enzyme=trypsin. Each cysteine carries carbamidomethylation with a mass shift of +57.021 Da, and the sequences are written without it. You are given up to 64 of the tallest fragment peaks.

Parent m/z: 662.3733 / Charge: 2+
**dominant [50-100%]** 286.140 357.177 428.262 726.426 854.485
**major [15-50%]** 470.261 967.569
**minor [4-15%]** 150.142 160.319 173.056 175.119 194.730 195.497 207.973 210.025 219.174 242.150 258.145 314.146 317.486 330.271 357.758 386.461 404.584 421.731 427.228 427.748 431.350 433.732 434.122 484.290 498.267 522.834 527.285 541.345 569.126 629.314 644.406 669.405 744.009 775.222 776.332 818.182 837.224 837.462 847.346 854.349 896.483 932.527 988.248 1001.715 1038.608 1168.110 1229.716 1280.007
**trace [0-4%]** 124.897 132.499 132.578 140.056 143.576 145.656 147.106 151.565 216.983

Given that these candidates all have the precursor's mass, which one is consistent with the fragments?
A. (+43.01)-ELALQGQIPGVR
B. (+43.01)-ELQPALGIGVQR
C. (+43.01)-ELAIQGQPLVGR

A, which is (+43.01)-ELALQGQIPGVR.

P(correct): 90%
Annotated peaks: y1+ +R 175.12 | y4+ +PGV 428.26 | y5+ +I 541.35 | y6+ +Q 669.41 | y7+ +G 726.43 | y8+ +Q 854.49 | y8++ 427.75 | y9+ +L 967.57 | y9++ 484.29 | y10+ +A 1038.61 | b1+ +(+43.01)-E 173.06 | b2+ +L 286.14 | b3+ +A 357.18 | b4+ +L 470.26 | b8+ 896.48 | y8-NH3+ 837.46 | a2+ 258.15 | internal LQ 242.15 | internal QGQ 314.15 | internal LQGQ 427.23